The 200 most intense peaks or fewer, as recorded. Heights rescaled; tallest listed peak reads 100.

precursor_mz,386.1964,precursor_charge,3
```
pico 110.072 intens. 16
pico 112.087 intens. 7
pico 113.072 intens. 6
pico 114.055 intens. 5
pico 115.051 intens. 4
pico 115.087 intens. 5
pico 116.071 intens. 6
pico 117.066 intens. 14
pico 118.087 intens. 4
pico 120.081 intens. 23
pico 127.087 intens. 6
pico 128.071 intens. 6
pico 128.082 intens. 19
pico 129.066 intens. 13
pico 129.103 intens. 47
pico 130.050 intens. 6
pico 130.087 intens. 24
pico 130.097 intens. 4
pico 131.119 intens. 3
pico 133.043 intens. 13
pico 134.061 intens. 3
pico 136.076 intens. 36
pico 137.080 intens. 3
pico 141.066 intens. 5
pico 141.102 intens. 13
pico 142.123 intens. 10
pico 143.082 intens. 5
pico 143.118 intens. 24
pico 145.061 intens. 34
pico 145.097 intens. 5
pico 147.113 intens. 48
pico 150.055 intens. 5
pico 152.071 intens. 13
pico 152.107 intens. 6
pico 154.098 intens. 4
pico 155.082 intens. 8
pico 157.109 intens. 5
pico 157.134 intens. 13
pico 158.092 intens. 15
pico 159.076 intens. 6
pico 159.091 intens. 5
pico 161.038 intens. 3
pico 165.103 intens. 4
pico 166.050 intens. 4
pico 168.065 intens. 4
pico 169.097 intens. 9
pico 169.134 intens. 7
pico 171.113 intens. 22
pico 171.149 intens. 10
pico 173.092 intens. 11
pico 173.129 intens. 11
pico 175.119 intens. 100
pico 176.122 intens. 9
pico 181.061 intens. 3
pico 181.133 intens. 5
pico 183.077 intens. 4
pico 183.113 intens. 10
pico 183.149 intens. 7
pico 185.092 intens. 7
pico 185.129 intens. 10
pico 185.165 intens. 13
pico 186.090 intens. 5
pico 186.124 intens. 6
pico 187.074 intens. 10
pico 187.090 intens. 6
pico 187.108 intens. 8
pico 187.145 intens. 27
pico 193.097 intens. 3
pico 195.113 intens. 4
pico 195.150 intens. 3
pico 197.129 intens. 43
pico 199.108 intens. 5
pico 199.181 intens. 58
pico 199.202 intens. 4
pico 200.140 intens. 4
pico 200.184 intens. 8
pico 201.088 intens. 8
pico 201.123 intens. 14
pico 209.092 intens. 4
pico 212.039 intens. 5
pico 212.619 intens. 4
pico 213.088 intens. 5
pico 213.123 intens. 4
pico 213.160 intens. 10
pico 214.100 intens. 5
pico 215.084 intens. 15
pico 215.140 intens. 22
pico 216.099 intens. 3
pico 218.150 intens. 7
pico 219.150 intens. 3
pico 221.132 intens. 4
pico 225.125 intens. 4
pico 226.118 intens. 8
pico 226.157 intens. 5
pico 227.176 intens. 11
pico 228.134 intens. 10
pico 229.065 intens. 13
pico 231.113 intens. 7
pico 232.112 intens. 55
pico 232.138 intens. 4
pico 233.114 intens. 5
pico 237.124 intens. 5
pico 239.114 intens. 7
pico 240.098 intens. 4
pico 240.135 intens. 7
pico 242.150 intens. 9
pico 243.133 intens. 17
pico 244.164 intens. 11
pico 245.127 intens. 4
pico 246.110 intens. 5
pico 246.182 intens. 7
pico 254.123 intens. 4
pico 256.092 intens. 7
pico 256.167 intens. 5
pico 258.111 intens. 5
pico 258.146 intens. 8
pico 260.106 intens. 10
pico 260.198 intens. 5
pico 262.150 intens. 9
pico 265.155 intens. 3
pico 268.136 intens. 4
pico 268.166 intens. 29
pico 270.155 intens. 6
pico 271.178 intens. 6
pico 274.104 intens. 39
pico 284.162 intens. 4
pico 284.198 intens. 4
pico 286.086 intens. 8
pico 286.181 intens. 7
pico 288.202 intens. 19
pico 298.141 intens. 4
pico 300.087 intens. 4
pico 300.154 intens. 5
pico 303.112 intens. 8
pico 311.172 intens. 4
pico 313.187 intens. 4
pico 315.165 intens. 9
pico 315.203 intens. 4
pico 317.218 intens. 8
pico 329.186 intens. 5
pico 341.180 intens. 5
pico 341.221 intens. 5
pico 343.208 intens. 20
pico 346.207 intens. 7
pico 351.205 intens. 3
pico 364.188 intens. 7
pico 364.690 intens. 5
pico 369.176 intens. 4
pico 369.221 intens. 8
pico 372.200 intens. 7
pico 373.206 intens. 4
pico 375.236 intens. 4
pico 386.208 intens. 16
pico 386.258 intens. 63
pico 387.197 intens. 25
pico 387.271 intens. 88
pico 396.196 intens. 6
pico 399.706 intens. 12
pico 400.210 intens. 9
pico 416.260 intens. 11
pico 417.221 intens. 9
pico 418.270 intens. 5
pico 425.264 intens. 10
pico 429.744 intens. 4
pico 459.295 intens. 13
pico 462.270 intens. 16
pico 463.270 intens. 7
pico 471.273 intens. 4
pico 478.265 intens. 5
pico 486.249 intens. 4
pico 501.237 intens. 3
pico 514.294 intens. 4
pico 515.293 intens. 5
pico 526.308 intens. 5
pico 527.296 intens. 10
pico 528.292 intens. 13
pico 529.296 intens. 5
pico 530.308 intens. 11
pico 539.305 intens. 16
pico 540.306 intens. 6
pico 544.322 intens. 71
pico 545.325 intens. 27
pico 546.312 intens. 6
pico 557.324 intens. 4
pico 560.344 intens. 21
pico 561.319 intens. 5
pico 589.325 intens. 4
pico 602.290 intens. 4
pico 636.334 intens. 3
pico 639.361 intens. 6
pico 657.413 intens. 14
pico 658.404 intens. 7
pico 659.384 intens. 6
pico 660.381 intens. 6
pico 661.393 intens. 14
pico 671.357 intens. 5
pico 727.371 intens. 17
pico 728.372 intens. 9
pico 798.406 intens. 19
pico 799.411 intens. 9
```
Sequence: C[Carbamidomethyl]VVAGMNHLR
Certainty: 0.99
Other possibilities: nothing close
Modifications: carbamidomethylation on C1
Molecular formula: C47H81N17O13S2
Precursor mass error: +2.8 ppm
Share of listed intensity explained: 18%
Protein match: Inhibitor of nuclear factor kappa-B kinase subunit epsilon (IKBKE, Q14164)
Protein positions: 118-127
Taxon: Homo sapiens
Precursor neutral mass: 1155.567 Da
Explained peaks: y1 +R at 175.119, y2 +L at 288.202, y3 +H at 425.264, y4 +N at 539.305, y4++ at 270.155, y6 +GM at 727.371, y6++ at 364.188, y7 +A at 798.406, y7++ at 399.706, b2 +C[Carbamidomethyl]V at 260.106, y1-H2O at 157.109, y1-NH3 at 158.092, y2-NH3 at 271.178, a1 at 133.043, a2 at 232.112, internal VAG at 228.134, internal GMN at 303.112, Imm-H at 110.072, Imm-R-NH3 at 112.087, y1 13C at 176.122, a2 13C at 233.114, y6++ 13C at 364.690, y7++ 13C at 400.210, y4 13C at 540.306, y6 13C at 728.372, y7 13C at 799.411

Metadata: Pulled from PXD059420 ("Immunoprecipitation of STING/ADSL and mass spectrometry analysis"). The sample was obtained from Homo sapiens. Anti-Flag immunoprecipitation with Flag peptide elution, SDS-PAGE with Coomassie staining, in-gel trypsin digestion (GluC for the kinase assay), LC-MS/MS on an Orbitrap Elite. Conditions of this sample: strain: BT-549; material: cells; genotype: Flag-STING expression; treatment: anti-Flag immunoprecipitation. Protease: trypsin. The instrument in this experiment was LTQ Orbitrap Elite; ions were fragmented by HCD.